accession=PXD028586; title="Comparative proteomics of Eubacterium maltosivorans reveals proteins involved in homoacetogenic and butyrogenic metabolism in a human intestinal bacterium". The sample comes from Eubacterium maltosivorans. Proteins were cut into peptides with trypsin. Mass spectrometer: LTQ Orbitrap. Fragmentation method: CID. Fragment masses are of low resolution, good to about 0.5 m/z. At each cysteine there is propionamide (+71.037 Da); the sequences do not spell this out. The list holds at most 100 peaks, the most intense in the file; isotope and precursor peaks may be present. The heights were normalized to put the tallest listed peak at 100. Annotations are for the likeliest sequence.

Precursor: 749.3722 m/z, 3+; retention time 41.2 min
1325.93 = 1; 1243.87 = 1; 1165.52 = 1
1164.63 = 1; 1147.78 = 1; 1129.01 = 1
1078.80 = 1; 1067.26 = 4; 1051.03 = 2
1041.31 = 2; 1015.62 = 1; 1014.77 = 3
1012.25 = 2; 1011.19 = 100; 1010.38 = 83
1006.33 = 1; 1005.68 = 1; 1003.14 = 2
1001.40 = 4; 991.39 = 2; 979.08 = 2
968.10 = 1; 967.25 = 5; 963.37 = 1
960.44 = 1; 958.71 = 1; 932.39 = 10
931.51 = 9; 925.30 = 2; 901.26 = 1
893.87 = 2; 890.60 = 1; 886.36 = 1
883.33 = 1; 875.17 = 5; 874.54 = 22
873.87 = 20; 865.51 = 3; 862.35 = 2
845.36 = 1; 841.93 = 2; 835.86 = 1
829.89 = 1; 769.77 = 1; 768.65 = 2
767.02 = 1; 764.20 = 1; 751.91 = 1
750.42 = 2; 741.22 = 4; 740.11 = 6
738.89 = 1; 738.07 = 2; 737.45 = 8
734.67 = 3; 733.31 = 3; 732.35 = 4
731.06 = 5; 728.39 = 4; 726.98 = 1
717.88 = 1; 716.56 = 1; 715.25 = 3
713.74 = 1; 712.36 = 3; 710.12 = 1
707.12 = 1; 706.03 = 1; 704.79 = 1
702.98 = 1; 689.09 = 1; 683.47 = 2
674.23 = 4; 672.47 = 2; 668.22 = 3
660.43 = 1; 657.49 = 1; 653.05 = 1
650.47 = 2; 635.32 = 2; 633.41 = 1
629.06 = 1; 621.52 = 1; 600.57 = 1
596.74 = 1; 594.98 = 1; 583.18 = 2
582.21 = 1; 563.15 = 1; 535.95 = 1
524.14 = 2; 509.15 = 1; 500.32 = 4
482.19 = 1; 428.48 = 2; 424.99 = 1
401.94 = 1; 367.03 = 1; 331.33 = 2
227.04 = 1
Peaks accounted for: 1010.38 [y19++], 873.87 [y16++], 931.51 [y17++], 740.11 [y13++], 967.25 [y18++], 731.06 [y13-H2O++], 674.23 [y19+++], 500.32 [b5], 1001.40 [y19-H2O++], 1067.26 [y20++], 715.25 [y6-H2O]
Potential peptides:
1) LISADPNGANKSSEECVEIAK, 99%
Modified residues: only the fixed ones; Calculated monoisotopic mass: 2245.0896 Da; Bond coverage: 6 of 20; Organism: Eubacterium maltosivorans